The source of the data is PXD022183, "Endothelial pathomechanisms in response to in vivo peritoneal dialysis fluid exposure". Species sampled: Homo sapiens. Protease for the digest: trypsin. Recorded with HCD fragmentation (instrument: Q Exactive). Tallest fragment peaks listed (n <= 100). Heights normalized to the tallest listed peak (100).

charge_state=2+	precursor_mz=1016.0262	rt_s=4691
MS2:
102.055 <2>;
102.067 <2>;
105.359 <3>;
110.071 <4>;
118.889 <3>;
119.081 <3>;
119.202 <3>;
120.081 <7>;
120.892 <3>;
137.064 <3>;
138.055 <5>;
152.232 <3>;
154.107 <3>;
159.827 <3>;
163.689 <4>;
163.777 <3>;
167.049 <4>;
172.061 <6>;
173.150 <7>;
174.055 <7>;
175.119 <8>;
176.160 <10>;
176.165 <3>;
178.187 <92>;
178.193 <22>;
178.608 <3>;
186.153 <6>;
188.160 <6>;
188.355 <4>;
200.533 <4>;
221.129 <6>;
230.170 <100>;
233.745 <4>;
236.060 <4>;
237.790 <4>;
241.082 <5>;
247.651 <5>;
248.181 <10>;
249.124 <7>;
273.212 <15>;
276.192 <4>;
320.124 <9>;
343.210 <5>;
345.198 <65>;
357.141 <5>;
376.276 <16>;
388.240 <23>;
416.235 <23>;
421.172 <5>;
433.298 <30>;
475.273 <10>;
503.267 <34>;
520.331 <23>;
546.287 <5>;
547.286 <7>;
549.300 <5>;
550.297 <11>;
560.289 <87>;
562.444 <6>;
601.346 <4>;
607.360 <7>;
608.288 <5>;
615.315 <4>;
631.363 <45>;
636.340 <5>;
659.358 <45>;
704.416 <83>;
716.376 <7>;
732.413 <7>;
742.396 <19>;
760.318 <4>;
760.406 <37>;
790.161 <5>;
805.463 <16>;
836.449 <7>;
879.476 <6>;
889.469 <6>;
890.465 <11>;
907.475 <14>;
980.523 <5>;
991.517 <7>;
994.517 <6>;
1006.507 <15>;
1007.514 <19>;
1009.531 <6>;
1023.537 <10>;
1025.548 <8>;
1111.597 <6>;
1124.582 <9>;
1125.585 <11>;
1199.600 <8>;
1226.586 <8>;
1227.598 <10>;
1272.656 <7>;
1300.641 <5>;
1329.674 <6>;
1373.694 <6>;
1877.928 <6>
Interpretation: [TMT6plex]-DASGVTFTW[Dioxidation]TPSSGK[TMT6plex], 90%
Molecular formula: C84[13C]8H141N19[15N]2O30
Calculated mass: 2030.0362 Da
Precursor mass error: +0.8 ppm
Cleavages seen: 14 of 14
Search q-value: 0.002
Protein: Immunoglobulin heavy constant alpha 1 (IGHA1, P01876)
Residues: 154-168
Taxon: Homo sapiens
Marked peaks: 230.170: intact tag, 560.289: b4, 704.416: y5, 345.198: b1, 659.358: b5, 631.363: a5, 760.406: b6, 503.267: b3, 433.298: y2, 416.235: b2, 388.240: a2, 520.331: y3, 742.396: b6-18, 1007.514: p-17(2+), 376.276: y1, 805.463: y6, 1006.507: y7-17, 907.475: b7, 1125.585: y8 M+1, 1023.537: y7, 1227.598: b9 M+1, 475.273: a3, 1124.582: y8, 320.124: internal TW[Dioxidation], 1226.586: b9, 120.081: F immonium, 732.413: a6, 607.360: y4, 249.124: internal TF, 879.476: a7, 889.469: b7-18, 221.129: internal TF-28, 421.172: internal TW[Dioxidation]T